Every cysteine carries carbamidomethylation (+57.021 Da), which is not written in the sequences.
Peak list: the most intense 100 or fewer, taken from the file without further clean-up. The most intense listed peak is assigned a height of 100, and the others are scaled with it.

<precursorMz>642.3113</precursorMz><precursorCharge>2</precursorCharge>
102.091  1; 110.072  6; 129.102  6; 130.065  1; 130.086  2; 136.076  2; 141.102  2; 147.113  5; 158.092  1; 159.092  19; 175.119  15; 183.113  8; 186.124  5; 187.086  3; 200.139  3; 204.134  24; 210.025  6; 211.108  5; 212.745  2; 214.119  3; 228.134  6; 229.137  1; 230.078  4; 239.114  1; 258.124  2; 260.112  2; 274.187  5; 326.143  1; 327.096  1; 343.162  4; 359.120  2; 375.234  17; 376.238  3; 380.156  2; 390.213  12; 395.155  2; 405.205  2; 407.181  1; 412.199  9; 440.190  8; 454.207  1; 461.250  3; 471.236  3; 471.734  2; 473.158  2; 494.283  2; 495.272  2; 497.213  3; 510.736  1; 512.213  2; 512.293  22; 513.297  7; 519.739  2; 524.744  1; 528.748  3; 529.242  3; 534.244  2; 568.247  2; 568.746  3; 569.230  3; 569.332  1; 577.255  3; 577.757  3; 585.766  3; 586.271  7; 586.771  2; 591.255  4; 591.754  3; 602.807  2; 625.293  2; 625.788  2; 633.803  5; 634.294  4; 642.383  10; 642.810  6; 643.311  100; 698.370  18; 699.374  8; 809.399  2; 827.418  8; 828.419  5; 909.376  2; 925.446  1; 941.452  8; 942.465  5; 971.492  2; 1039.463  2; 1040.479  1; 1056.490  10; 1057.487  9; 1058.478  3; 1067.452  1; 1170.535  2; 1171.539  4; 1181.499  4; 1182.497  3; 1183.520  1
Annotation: 175.119 y1 +R | 274.187 y2 +V | 375.234 y3 +T | 512.293 y4 +H | 698.370 y5 +W | 827.418 y6 +E | 941.452 y7 +N | 471.236 y7²⁺ | 1056.490 y8 +D | 528.748 y8²⁺ | 1170.535 y9 +N | 585.766 y9²⁺ | 228.134 b2 +LN | 343.162 b3 +D | 909.376 b7 | 158.092 y1-NH3 | 494.283 y4-H2O | 495.272 y4-NH3 | 809.399 y6-H2O | 405.205 y6-H2O²⁺ | 1039.463 y8-NH3 | 519.739 y8-H2O²⁺ | 577.255 y9-NH3²⁺ | 211.108 b2-NH3 | 569.230 b5-NH3 | 497.213 b8-NH3²⁺ | 200.139 a2 | 633.803 precursor-NH3²⁺ | 230.078 internal-ND | 239.114 internal-HT | 359.120 internal-DNE | 110.072 Imm-H | 159.092 Imm-W | 229.137 b2 isotope | 376.238 y3 isotope | 471.734 y7²⁺ isotope | 513.297 y4 isotope | 577.757 y9-NH3²⁺ isotope | 699.374 y5 isotope | 828.419 y6 isotope | 1057.487 y8 isotope
Best match: LNDNEWHTVR (prob. 0.99)
PTMs: none
Calculated monoisotopic mass: 1282.6054 Da
Precursor error: +2.0 ppm
Bond coverage: 9 of 9
Order not fixed by the main ion series: none

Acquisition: Organisms in this study: Mus musculus and Rattus norvegicus. Digestion was done with trypsin.